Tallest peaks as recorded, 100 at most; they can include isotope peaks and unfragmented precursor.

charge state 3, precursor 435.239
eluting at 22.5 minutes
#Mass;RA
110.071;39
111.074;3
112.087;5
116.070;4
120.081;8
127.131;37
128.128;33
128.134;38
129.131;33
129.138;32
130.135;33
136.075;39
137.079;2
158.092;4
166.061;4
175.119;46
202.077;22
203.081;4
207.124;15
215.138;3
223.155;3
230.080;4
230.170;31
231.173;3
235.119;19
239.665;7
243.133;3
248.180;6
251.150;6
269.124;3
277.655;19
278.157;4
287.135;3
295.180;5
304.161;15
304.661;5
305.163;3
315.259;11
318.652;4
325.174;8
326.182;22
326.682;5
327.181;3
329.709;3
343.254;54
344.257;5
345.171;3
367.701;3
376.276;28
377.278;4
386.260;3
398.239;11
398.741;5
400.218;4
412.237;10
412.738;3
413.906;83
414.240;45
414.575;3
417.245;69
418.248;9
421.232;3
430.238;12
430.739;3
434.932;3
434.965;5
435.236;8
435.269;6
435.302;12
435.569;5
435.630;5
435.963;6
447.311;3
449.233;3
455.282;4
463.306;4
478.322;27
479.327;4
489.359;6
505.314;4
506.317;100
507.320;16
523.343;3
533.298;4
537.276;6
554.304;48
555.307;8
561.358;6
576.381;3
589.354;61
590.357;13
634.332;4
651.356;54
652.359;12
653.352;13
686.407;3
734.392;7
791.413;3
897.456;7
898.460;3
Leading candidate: [TMT6plex]-LYM[Oxidation]PHLER
Estimated confidence: 99%
Modified residues: a TMT 6/10/11-plex tag on the N-terminus and oxidation on M3
Formula: C56[13C]4H95N14[15N]O15S
Theoretical neutral mass: 1302.6957 Da
Matched intensity: 82%
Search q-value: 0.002
Measured neutral mass: 1302.695 Da
Assigned peaks:
- 110.07: immonium H
- 111.07: immonium H isotope
- 112.09: immonium R-17
- 127.13: reporter
- 128.13: reporter
- 128.13: reporter
- 129.13: reporter
- 129.14: reporter
- 130.14: reporter
- 136.08: immonium Y
- 137.08: immonium Y isotope
- 158.09: y1-17
- 175.12: y1
- 207.12: internal PH-28
- 215.14: internal LE-28
- 223.16: internal HL-28
- 230.17: intact tag
- 231.17: intact tag isotope
- 235.12: internal PH
- 243.13: internal LE
- 251.15: internal HL
- 277.66: y4^2
- 278.16: y4^2 isotope
- 287.14: y2-17
- 304.16: y2
- 305.16: y2 isotope
- 315.26: a1
- 326.18: y5^2
- 326.68: y5^2 isotope
- 327.18: y5^2 2nd isotope
- 343.25: b1
- 344.26: b1 isotope
- 400.22: y3-17
- 413.91: precursor-64^3
- 414.24: precursor-64^3 isotope
- 414.58: precursor-64^3 2nd isotope
- 417.25: y3
- 418.25: y3 isotope
- 435.24: precursor^3
- 435.57: precursor^3 isotope
- 478.32: a2
- 479.33: a2 isotope
- 506.32: b2
- 507.32: b2 isotope
- 537.28: y4-17
- 554.30: y4
- 555.31: y4 isotope
- 589.35: b3-64
- 590.36: b3-64 isotope
- 634.33: y5-17
- 651.36: y5
- 652.36: y5 isotope
- 653.35: b3
- 686.41: b4-64
- 734.39: y6-64
- 897.46: y7-64
- 898.46: y7-64 isotope

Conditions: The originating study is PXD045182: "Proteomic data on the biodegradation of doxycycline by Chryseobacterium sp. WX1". The origin of the sample is Chryseobacterium sp. P567. The digesting enzyme was trypsin. Fragmentation by HCD; spectra measured on Orbitrap Exploris 480.